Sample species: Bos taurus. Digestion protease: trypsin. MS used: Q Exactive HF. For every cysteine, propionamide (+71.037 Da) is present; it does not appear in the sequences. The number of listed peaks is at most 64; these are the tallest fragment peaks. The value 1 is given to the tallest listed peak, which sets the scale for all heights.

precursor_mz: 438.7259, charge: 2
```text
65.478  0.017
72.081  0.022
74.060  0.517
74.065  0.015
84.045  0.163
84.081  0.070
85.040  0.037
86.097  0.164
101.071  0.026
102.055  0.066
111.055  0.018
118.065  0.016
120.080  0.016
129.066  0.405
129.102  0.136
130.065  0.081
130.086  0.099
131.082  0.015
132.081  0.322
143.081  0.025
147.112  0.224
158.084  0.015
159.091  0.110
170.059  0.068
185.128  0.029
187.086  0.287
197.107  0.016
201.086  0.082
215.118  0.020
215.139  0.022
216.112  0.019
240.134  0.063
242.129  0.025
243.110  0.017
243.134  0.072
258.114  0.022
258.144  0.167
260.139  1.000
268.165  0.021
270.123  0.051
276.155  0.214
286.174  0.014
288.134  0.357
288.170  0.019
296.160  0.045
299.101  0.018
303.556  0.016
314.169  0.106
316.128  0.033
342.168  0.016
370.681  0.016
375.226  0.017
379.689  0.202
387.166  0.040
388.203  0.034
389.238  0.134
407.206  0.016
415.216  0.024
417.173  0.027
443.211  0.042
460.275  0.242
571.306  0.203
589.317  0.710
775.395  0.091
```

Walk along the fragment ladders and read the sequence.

Given a precursor m/z of 438.7259 and a charge of 2+, the neutral mass equals 875.437 Da.

Starting from water plus a proton (19.018), the y series reads from the C-terminus:
y1 147.112: +128.094 = K
y2 276.155: +129.043 = E
y3 389.238: +113.083 = L/I
y4 460.275: +71.037 = A
y5 589.317: +129.042 = E
y6 775.395: +186.078 = W
Gap between the last y ion and the whole peptide (MH+): 101.05 = T

b series, read from the N-terminus, starting from a proton (1.007):
b2 288.134: +287.127 = a gap, perhaps C(+71.04) + L/I, or M + R, or T + W
b3 417.173: +129.039 = E

It matches TWEALEK, which is 875.439 Da by calculation. These steps cannot tell L from I.

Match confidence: secure, 99%
Marked peaks: 260.14 (a(2)+) | 589.32 (y(5)+) | 74.06 (a(1)+) | 288.13 (b(2)+) | 460.28 (y(4)+) | 147.11 (y(1)+) | 276.16 (y(2)+) | 571.31 (y(5)-H2O+) | 379.69 (y(6)-NH3++) | 258.14 (y(2)-H2O+) | 86.10 (imm. L/I) | 84.05 (imm. E-H2O) | 129.10 (y(1)-H2O+) | 389.24 (y(3)+) | 159.09 (imm. W) | 314.17 (internal EAL) | 130.09 (y(1)-NH3+) | 775.40 (y(6)+) | 201.09 (internal EA) | 243.13 (internal LE) | 84.08 (imm. K-NH3) | 102.06 (imm. E) | 270.12 (b(2)-H2O+) | 296.16 (internal EAL-H2O) | 443.21 (internal EALE) | 387.17 (internal WEA) | 388.20 (y(6)++) | 316.13 (internal WE) | 185.13 (internal AL) | 417.17 (b(3)+) | 215.14 (internal LE-CO)